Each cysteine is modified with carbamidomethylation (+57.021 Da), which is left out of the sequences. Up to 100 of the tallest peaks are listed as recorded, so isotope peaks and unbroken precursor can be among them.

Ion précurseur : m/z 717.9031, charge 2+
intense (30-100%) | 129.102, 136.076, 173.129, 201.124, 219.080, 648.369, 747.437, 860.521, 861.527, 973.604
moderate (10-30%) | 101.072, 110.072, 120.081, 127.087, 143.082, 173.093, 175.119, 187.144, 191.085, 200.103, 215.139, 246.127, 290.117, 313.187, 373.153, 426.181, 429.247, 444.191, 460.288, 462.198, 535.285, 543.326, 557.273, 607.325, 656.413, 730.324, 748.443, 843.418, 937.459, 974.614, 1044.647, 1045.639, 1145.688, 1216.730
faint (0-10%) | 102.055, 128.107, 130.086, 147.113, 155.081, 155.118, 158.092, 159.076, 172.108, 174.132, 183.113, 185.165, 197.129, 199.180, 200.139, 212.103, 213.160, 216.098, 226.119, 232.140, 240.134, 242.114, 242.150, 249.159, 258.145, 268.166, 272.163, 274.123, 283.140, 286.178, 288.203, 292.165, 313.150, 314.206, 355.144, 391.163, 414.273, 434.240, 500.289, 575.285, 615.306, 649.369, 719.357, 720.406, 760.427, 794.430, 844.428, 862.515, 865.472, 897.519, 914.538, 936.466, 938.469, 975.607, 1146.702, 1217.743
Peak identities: 158.092 (y1-NH3) | 175.119 (y1) | 191.085 (a2) | 219.080 (b2) | 232.140 (y2) | 268.166 (internal TAI-H2O) | 286.178 (internal TAI) | 290.117 (b3) | 314.206 (internal VIT) | 373.153 (b4-H2O) | 391.163 (b4) | 434.240 (y4) | 444.191 (b5-H2O) | 462.198 (b5) | 535.285 (y5) | 557.273 (b6-H2O) | 575.285 (b6) | 648.369 (y6) | 649.369 (y6 isotope) | 747.437 (y7) | 748.443 (y7 isotope) | 860.521 (y8) | 861.527 (y8 isotope) | 973.604 (y9) | 974.614 (y9 isotope) | 1044.647 (y10) | 1145.688 (y11) | 1216.730 (y12) | 1217.743 (y12 isotope)
Likeliest peptide: SMATAIIVITTTGR (very strong, 99%)
Modified residues: none
Chemical formula: C61H111N17O20S
Calculated monoisotopic mass: 1433.7912 Da
Bond coverage: 11 of 13
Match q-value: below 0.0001
Precursor neutral mass: 1433.792 Da
Order not shown by the fragments: S1-M2

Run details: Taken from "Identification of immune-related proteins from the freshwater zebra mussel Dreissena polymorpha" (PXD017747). Sample organism: Dreissena polymorpha. Proteins were digested with trypsin. MS used: Q Exactive HF.